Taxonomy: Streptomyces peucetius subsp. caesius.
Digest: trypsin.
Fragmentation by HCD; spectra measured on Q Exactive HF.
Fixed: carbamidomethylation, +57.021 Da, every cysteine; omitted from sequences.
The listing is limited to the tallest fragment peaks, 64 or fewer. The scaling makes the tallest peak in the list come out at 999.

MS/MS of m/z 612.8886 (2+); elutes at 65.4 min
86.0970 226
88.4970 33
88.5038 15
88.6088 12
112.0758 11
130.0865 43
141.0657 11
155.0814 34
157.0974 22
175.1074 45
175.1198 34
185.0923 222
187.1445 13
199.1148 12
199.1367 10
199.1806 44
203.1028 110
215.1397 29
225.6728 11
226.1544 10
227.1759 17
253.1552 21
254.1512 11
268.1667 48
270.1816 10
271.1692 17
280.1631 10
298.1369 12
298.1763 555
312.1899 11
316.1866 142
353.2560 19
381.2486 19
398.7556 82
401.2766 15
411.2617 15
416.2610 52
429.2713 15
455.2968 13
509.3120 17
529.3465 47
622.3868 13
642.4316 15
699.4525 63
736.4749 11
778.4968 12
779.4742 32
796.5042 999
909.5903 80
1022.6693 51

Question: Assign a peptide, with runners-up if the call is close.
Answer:
1. TTLLPGLLGALR	very strong, 99%

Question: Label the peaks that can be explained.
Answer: 175.1198 (y1), 416.2610 (y4), 529.3465 (y5), 642.4316 (y6), 699.4525 (y7), 796.5042 (y8), 398.7556 (y8²⁺), 909.5903 (y9), 455.2968 (y9²⁺), 1022.6693 (y10), 203.1028 (b2), 316.1866 (b3), 429.2713 (b4), 779.4742 (y8-NH3), 185.0923 (b2-H2O), 298.1763 (b3-H2O), 411.2617 (b4-H2O), 175.1074 (a2), 401.2766 (a4), 155.0814 (int(PG)), 187.1445 (int(TL-CO)), 199.1806 (int(LL-CO)), 215.1397 (int(TL)), 227.1759 (int(LL)), 268.1667 (int(LPG)), 381.2486 (int(LLPG)), 509.3120 (int(PGLLGA)), 86.0970 (L/I immonium)

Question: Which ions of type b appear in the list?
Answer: b2, b3 and b4.

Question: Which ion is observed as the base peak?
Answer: The peak at m/z 796.5042 is the ion y8, which here means the last 8 residues (PGLLGALR), charge 1+.